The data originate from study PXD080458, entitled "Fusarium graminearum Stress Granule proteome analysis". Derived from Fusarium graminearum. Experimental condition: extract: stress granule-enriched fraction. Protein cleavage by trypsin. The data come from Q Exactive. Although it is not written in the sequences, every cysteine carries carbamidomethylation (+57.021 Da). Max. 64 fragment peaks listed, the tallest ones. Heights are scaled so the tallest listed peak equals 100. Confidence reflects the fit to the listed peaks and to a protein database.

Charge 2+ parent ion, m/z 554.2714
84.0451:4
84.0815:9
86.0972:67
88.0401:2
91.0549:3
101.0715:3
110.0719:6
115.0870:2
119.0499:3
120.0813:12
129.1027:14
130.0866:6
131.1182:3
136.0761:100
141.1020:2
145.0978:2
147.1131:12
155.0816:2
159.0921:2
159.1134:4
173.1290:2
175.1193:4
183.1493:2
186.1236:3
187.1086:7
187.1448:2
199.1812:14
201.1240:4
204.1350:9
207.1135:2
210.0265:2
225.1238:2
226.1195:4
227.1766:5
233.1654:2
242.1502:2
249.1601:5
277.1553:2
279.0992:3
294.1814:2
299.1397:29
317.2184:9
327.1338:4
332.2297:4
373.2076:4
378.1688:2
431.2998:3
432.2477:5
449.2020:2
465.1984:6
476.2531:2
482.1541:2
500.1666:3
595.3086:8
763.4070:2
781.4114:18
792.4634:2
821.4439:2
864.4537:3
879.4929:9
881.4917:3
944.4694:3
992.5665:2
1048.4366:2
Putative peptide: YYSVYDLGK (0.99)
Mods: none
Calculated monoisotopic mass: 1106.5284 Da
Mass error: -0.2 ppm
Matched intensity: 69%
Bond coverage: 7 of 8
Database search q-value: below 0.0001
Protein match: Peptidase A1 domain-containing protein (FUG_LOCUS296805, A0A4V6J9D1)
Location: 379-387
Peak labels: 84.0815 (imm K-NH3); 86.0972 (imm L/I); 88.0401 (imm D); 129.1027 (y1-H2O); 130.0866 (y1-NH3); 136.0761 (imm Y); 147.1131 (y1); 186.1236 (y2-H2O); 187.1086 (y2-NH3); 204.1350 (y2); 279.0992 (int. YD); 299.1397 (a2); 317.2184 (y3); 327.1338 (b2); 378.1688 (int. VYD); 432.2477 (y4); 449.2020 (int. YDLG); 465.1984 (int. SVYD); 595.3086 (y5); 763.4070 (y7-H2O); 781.4114 (y7); 944.4694 (y8)